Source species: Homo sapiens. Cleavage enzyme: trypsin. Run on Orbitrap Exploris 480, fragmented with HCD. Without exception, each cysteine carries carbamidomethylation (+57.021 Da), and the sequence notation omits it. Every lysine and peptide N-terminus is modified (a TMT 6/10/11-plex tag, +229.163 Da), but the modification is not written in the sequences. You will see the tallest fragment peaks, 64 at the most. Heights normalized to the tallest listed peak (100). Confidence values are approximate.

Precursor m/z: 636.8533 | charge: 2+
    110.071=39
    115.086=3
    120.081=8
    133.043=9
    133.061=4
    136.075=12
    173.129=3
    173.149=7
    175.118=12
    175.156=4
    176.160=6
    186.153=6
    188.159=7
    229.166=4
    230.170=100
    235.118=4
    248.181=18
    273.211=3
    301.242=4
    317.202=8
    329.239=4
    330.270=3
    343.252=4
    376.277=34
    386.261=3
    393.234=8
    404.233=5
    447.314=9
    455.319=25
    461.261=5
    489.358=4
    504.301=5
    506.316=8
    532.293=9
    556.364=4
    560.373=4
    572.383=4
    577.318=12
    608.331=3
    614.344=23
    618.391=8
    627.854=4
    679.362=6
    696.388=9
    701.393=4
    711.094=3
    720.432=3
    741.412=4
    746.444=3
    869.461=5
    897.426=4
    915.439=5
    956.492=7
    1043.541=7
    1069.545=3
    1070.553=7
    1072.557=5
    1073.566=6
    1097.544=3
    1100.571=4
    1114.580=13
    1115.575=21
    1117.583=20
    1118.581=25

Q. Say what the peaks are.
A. 120.081 Imm-F | 230.170 cleaved tag | 317.202 b1+ | 376.277 y1+ | 404.233 b2+ | 461.261 b3+ | 504.301 a4+ | 532.293 b4+ | 577.318 y2-NH3+ | 627.854 p-H2O++ | 679.362 b5+ | 741.412 y3+ | 869.461 y5+ | 897.426 b6+ | 956.492 y6+

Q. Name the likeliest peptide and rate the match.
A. SSGAFW[Dioxidation]K (prob. 90%)

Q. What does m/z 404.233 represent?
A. It is b2+ at m/z 404.233: the first 2 residues (SS), charge 1+.